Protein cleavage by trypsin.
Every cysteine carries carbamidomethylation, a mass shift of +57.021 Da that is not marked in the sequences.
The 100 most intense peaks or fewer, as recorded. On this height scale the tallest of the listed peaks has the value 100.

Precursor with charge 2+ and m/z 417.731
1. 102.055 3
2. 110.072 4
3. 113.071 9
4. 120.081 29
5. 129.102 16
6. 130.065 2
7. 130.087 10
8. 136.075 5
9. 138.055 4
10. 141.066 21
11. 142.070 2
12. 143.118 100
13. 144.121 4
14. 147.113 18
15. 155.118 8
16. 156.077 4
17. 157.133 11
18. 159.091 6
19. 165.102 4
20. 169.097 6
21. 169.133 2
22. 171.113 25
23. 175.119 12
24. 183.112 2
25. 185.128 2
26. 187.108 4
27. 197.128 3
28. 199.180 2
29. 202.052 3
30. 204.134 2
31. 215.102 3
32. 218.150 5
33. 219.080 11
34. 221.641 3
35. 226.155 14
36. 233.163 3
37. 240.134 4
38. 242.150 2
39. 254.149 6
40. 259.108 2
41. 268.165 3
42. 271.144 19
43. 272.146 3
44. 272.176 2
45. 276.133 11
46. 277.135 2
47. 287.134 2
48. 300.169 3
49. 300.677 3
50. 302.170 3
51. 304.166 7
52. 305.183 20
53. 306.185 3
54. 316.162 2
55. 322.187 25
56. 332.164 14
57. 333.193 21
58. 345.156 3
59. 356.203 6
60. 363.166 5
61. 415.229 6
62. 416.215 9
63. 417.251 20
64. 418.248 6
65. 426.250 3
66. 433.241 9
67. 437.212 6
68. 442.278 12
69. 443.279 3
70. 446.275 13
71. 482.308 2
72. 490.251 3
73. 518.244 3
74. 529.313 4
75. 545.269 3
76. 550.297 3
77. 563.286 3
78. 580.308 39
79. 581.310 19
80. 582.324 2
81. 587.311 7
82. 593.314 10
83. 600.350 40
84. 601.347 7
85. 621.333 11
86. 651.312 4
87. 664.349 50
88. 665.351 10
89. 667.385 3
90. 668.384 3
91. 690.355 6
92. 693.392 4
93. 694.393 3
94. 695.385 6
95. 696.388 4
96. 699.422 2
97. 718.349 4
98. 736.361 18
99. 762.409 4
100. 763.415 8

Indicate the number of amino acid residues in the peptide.
It has 7 residues.

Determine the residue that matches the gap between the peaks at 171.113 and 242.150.
It works out to 71.037, which fits alanine (A) (residue mass 71.037).

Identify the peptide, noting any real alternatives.
AVAM[Oxidation]LWK
Reliability: confident

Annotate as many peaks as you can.
143.118 = a2; 664.349 = y5; 600.350 = y5-64; 171.113 = b2; 333.193 = y2; 147.113 = y1; 129.102 = y1-18; 332.164 = int AM[Oxidation]L; 446.275 = y3; 130.087 = y1-17; 665.351 = y5+i; 593.314 = y4; 763.415 = y6; 159.091 = Imm-W; 529.313 = y4-64; 144.121 = a2+i; 518.244 = int AM[Oxidation]LW; 242.150 = b3; 316.162 = y2-17; 699.422 = y6-64

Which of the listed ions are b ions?
b2 and b3.